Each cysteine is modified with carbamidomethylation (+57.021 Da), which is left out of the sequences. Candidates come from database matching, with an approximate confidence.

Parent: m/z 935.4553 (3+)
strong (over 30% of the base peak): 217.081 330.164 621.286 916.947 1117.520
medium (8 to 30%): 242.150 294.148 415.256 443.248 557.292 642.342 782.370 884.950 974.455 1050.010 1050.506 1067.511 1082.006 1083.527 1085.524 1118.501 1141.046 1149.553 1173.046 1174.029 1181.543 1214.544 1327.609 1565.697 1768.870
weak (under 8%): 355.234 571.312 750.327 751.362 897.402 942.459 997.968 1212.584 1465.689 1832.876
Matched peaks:
294.148 → y2 +M(+15.99)K
621.286 → y5 +PTE
750.327 → y6 +E
897.402 → y7 +F
1067.511 → y9 +GL
1214.544 → y10 +M(+15.99)
1327.609 → y11 +L
1565.697 → y13 +TH
1832.876 → y16 +PAV
916.947 → y16^2
974.455 → y17^2 +D
1082.006 → y19^2 +SQ
1117.520 → y20^2 +A
1181.543 → y21^2 +Q
217.081 → b2 +SE
330.164 → b3 +L
443.248 → b4 +I
571.312 → b5 +Q
642.342 → b6 +A
1141.046 → b21^2
557.292 → y5-CH4SO
884.950 → y16-CH4SO^2
942.459 → y17-CH4SO^2
1050.010 → y19-CH4SO^2
1085.524 → y20-CH4SO^2
1149.553 → y21-CH4SO^2
1173.046 → y21-NH3^2
1083.527 → b20-H2O^2
415.256 → a4
242.150 → internal IQ
355.234 → internal LIQ
1050.506 → y19-CH4SO^2+i
Matches:
  SELIQASQDPAVTHLM(+15.99)GLFEPTEM(+15.99)K (0.99)
Modified residues: oxidation on M16 and oxidation on M24
Calculated mass: 2803.3408 Da
Precursor error: +1.2 ppm
Share of listed intensity explained: 87%
Bond coverage: 16 of 24
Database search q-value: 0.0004
Neutral mass: 2803.344 Da

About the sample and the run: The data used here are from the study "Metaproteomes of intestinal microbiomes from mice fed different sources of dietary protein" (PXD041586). Peptides were generated by digestion with trypsin. Fragment spectra were generated by HCD and measured on Q Exactive HF.